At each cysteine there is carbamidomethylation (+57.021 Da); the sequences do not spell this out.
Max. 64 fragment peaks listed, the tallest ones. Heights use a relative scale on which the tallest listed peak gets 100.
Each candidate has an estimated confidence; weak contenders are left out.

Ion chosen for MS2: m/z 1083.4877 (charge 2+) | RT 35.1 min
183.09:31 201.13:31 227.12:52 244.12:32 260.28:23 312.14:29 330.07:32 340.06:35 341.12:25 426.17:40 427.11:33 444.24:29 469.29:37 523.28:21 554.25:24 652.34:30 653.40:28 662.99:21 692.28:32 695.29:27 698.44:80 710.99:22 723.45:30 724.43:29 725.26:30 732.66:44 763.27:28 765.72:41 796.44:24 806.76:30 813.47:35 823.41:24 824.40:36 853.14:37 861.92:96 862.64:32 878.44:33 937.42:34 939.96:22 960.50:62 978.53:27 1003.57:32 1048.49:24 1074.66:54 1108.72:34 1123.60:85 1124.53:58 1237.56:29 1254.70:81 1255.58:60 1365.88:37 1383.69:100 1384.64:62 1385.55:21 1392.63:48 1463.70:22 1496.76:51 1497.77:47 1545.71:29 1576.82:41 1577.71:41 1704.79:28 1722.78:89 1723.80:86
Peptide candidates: {"EAENPELEMYFDHTEAIK": "confident, 99%"}
Modified residues: none | Chemical formula: C95H140N22O34S | Precursor error: -0.7 ppm | Share of listed intensity explained: 56% | Precursor neutral mass: 2164.961 Da | Order not shown by the fragments: E1-A2, P5-E6, H13-A16, I17-K18
Explained peaks: 260.28 = y(2)+, 698.44 = y(6)+, 813.47 = y(7)+, 960.50 = y(8)+, 1123.60 = y(9)+, 1254.70 = y(10)+, 1383.69 = y(11)+, 692.28 = y(11)++, 1496.76 = y(12)+, 1722.78 = y(14)+, 861.92 = y(14)++, 201.13 = b(2)+, 330.07 = b(3)+, 444.24 = b(4)+, 796.44 = y(7)-NH3+, 1237.56 = y(10)-NH3+, 1704.79 = y(14)-H2O+, 183.09 = b(2)-H2O+, 312.14 = b(3)-H2O+, 426.17 = b(4)-H2O+, 523.28 = b(5)-H2O+, 652.34 = b(6)-H2O+, 1074.66 = precursor-H2O++, 1124.53 = y(9)+ M+1, 1255.58 = y(10)+ M+1, 1384.64 = y(11)+ M+1, 1497.77 = y(12)+ M+1, 1723.80 = y(14)+ M+1

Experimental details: Sample details: organism: enrichment culture (Acetobacterium wieringae and Comamonas sp.); material: cells; medium: H2/bicarbonate minimal medium; treatment: isoprene; time: 10 days. Enzyme used for proteolysis: trypsin. Instrument: Orbitrap Fusion Lumos, HCD. MS2 resolution: low (0.5 m/z tolerance).